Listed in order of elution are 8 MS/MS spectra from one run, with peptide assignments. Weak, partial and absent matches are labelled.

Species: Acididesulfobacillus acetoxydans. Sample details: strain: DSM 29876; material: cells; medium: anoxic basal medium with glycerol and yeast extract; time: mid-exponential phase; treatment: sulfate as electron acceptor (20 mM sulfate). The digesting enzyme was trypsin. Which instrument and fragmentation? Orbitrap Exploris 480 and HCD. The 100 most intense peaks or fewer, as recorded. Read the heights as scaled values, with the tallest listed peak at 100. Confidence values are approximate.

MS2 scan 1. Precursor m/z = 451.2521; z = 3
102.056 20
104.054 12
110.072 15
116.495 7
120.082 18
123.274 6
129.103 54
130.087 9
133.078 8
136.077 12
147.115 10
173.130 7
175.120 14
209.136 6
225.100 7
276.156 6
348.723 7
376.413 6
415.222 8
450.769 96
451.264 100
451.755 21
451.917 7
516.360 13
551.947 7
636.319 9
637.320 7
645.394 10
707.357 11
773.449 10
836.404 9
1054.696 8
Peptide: KVM[Oxidation]GFGAEIQKK
Probability correct: 90%
Alternatives: -
Peak annotations: y1+ at 147.115 | y4+ at 516.360 | y5+ at 645.394 | y7+ at 773.449 | b6+ at 636.319 | b7+ at 707.357 | b8+ at 836.404 | y1-H2O+ at 129.103 | y1-NH3+ at 130.087 | imm(E) at 102.056 | imm(M) at 104.054 | imm(F) at 120.082 | b6+ 13C at 637.320

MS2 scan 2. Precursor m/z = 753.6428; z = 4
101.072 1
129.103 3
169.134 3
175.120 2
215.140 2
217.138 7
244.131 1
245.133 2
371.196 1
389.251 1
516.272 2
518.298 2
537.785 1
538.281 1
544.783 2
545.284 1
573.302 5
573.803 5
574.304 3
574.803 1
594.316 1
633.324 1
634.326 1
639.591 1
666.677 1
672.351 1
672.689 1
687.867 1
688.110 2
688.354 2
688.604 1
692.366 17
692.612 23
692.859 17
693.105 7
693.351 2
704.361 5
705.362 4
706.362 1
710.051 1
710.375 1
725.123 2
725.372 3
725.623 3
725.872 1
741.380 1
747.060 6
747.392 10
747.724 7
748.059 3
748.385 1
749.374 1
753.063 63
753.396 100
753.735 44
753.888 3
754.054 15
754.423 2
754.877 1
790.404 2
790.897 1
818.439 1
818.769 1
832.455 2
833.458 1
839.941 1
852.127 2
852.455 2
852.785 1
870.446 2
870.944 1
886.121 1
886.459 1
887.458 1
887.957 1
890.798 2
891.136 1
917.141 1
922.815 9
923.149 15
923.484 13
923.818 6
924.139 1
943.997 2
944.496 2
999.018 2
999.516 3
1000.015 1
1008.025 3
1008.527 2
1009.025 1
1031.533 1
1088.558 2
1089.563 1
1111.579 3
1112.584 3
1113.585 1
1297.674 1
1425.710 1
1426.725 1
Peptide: GARGETDTAGVSGAPVQAGAIGAQAQGKATGTR
Probability correct: 60%
Alternatives: something else (40%)
Peak annotations: y1+ at 175.120 | y8+ at 818.439 | y11++ at 544.783 | y12++ at 573.302 | y22++ at 999.018 | y25++ at 1112.584 | y29+++ at 890.798 | y5-H2O++ at 244.131 | y10-H2O+ at 999.516 | b25-H2O++ at 1088.558 | a2+ at 101.072 | precursor-NH3++++ at 749.374 | y11++ 13C at 545.284 | y12++ 13C at 573.803 | y12++ 13C2 at 574.304 | y12++ 13C3 at 574.803 | y29+++ 13C at 891.136

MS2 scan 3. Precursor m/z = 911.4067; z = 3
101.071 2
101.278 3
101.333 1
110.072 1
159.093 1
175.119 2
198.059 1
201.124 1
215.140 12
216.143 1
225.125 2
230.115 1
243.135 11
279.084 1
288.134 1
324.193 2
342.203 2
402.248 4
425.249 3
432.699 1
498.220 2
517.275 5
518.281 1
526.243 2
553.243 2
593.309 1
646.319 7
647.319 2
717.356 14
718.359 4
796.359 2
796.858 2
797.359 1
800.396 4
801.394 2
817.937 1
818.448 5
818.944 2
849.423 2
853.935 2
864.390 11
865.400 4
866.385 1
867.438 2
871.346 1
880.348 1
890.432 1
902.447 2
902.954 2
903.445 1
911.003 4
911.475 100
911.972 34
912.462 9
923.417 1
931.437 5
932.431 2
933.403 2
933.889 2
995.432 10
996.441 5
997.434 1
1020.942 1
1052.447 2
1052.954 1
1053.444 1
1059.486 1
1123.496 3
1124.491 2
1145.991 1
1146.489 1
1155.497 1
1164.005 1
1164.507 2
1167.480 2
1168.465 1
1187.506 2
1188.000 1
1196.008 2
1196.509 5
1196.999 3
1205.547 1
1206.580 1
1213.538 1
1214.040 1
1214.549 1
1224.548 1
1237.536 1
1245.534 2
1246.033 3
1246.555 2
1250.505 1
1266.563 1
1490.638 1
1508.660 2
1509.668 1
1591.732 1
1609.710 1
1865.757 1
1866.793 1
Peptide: ELVTWTHPANDEDTQMM[Oxidation]AEDNLR
Probability correct: 99%
Alternatives: -
Peak annotations: y1+ at 175.119 | y3+ at 402.248 | y4+ at 517.275 | y5+ at 646.319 | y6+ at 717.356 | y7+ at 864.390 | y7++ at 432.699 | y8+ at 995.432 | y8++ at 498.220 | y9+ at 1123.496 | y10+ at 1224.548 | y16+ at 1865.757 | y18++ at 1052.447 | y20++ at 1196.008 | y21++ at 1245.534 | b2+ at 243.135 | b3+ at 342.203 | b7+ at 867.438 | b13+ at 1508.660 | b14+ at 1609.710 | y7-CH4SO+ at 800.396 | y8-CH4SO+ at 931.437 | y9-CH4SO+ at 1059.486 | y9-H2O++ at 553.243 | y20-CH4SO++ at 1164.005 | y20-NH3++ at 1187.506 | y21-CH4SO++ at 1213.538 | b2-H2O+ at 225.125 | b3-H2O+ at 324.193 | b7-H2O+ at 849.423 | b14-H2O++ at 796.359 | a2+ at 215.140 | internal VT at 201.124 | internal TQ at 230.115 | internal MM[Oxidation] at 279.084 | internal TW at 288.134 | internal TWTH at 526.243 | imm(Q) at 101.071 | imm(H) at 110.072 | imm(W) at 159.093 | a2+ 13C at 216.143 | y4+ 13C at 518.281 | y5+ 13C at 647.319 | y6+ 13C at 718.359 | b14-H2O++ 13C at 796.858 | b14-H2O++ 13C2 at 797.359 | y7-CH4SO+ 13C at 801.394 | y7+ 13C at 865.400 | y8+ 13C at 996.441 | y18++ 13C at 1052.954 | y9+ 13C at 1124.491 | y20-CH4SO++ 13C at 1164.507 | y20-NH3++ 13C at 1188.000 | y20++ 13C at 1196.509 | y21-CH4SO++ 13C at 1214.040 | y21-CH4SO++ 13C2 at 1214.549 | y21++ 13C at 1246.033 | b13+ 13C at 1509.668

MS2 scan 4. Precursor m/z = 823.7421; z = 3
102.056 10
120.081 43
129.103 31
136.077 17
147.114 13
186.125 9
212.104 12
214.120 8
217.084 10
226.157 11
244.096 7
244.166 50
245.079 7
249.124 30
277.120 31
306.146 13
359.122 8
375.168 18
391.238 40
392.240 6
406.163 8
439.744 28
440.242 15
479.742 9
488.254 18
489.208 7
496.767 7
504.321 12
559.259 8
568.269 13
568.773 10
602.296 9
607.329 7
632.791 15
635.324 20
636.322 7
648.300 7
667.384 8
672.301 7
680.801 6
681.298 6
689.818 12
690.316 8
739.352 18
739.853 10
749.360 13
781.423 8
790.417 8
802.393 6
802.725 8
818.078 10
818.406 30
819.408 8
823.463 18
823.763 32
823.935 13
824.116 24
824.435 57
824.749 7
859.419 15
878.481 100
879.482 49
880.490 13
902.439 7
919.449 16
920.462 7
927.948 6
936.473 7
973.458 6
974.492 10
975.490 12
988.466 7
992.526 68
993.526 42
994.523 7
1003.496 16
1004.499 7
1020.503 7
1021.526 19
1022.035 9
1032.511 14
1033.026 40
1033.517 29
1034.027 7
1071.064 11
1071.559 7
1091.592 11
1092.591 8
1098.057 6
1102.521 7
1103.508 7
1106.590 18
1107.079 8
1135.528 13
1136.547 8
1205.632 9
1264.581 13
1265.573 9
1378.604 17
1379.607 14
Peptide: M[Oxidation]KDM[Oxidation]ARAWIEVNLDAVAANYR
Probability correct: 45%
Alternatives: M[Oxidation]KDM[Oxidation]ARAWIENVLDAVAANYR (15%); something else (40%)
Peak annotations, taking the likeliest candidate: y9+ at 992.526 | y9++ at 496.767 | y11+ at 1205.632 | b9+ at 1135.528 | b9++ at 568.269 | b10+ at 1264.581 | b10++ at 632.791 | b12++ at 739.352 | y9-H2O+ at 974.492 | y9-NH3+ at 975.490 | y9-NH3++ at 488.254 | b9-H2O++ at 559.259 | precursor-NH3+++ at 818.078 | imm(E) at 102.056 | imm(Y) at 136.077 | b9++ 13C at 568.773 | b12++ 13C at 739.853 | precursor-NH3+++ 13C at 818.406 | y9+ 13C at 993.526 | y9+ 13C2 at 994.523

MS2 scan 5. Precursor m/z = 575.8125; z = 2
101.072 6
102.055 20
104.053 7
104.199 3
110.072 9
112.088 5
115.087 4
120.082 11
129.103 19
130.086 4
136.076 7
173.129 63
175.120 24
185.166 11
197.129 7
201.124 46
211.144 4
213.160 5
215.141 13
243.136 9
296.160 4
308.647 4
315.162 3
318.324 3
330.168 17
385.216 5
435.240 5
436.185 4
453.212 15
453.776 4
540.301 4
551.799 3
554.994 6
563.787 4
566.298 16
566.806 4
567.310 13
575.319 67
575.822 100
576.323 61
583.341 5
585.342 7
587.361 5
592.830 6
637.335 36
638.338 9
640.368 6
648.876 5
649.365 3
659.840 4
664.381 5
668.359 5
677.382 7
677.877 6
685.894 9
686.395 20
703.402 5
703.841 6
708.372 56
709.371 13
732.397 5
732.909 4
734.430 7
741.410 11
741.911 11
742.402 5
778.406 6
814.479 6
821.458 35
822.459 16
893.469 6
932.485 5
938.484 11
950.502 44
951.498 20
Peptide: SLELAAIYDR
Probability correct: 99%
Alternatives: -
Peak annotations: y1+ at 175.120 | y3+ at 453.212 | y4+ at 566.298 | y5+ at 637.335 | y6+ at 708.372 | y7+ at 821.458 | y8+ at 950.502 | b2+ at 201.124 | b3+ at 330.168 | y3-NH3+ at 436.185 | y8-H2O+ at 932.485 | a2+ at 173.129 | internal LE-CO at 215.141 | internal LE at 243.136 | imm(E) at 102.055 | imm(R-NH3) at 112.088 | imm(Y) at 136.076 | y5+ 13C at 638.338 | y6+ 13C at 709.371 | y7+ 13C at 822.459 | y8+ 13C at 951.498

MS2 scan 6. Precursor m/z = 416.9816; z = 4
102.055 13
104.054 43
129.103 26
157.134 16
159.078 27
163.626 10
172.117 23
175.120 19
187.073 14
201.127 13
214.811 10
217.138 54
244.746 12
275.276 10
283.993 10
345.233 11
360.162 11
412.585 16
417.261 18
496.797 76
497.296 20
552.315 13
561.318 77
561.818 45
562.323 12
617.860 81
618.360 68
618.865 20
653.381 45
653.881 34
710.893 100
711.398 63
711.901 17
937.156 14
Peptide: MIDALEYRAWKLR
Probability correct: 99%
Alternatives: -
Peak annotations: y1+ at 175.120 | y7++ at 496.797 | y8++ at 561.318 | y9++ at 617.860 | y10++ at 653.381 | y11++ at 710.893 | b3+ at 360.162 | y8-H2O++ at 552.315 | a2+ at 217.138 | internal DA-CO at 159.078 | internal DA at 187.073 | imm(E) at 102.055 | imm(M) at 104.054 | y7++ 13C at 497.296 | y8++ 13C at 561.818 | y8++ 13C2 at 562.323 | y9++ 13C at 618.360 | y9++ 13C2 at 618.865 | y10++ 13C at 653.881 | y11++ 13C at 711.398 | y11++ 13C2 at 711.901

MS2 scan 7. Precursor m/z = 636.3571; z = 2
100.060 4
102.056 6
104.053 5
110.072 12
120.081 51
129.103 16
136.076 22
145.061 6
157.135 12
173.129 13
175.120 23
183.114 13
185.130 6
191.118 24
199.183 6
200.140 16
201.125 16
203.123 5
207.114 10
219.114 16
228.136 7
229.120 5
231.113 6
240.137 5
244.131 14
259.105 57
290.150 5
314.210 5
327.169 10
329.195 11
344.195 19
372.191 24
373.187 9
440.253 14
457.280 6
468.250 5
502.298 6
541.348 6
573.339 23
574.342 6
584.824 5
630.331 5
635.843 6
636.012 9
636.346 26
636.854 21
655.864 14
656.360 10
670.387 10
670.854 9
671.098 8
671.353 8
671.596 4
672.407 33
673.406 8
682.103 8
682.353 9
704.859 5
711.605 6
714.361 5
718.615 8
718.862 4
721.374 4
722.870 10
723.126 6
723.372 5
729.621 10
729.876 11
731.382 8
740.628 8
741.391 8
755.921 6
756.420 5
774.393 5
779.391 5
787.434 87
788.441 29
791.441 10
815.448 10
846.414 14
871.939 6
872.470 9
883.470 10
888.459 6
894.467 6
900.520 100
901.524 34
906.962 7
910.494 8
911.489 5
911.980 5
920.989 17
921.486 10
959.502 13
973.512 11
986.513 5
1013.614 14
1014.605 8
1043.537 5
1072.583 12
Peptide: SGNILDVAEVVR
Probability correct: 99%
Alternatives: -
Peak annotations: y1+ at 175.120 | y4+ at 502.298 | y5+ at 573.339 | y6+ at 672.407 | y7+ at 787.434 | y8+ at 900.520 | b2+ at 145.061 | b3+ at 259.105 | b4+ at 372.191 | b5-NH3+ at 468.250 | a3+ at 231.113 | a4+ at 344.195 | imm(E) at 102.056 | y5+ 13C at 574.342 | y6+ 13C at 673.406 | y7+ 13C at 788.441 | y8+ 13C at 901.524

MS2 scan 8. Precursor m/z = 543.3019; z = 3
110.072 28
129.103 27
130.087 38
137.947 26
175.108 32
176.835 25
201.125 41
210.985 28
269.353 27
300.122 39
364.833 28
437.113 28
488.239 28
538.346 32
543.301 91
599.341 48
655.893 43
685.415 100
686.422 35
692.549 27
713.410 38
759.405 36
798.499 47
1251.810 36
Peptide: TTDIGDNLIFHLIR
Probability correct: 99%
Alternatives: -
Peak annotations: y4+ at 538.346 | y5+ at 685.415 | y6+ at 798.499 | y10++ at 599.341 | b5+ at 488.239 | b3-H2O+ at 300.122 | a2+ at 175.108 | precursor+++ at 543.301 | imm(H) at 110.072 | y5+ 13C at 686.422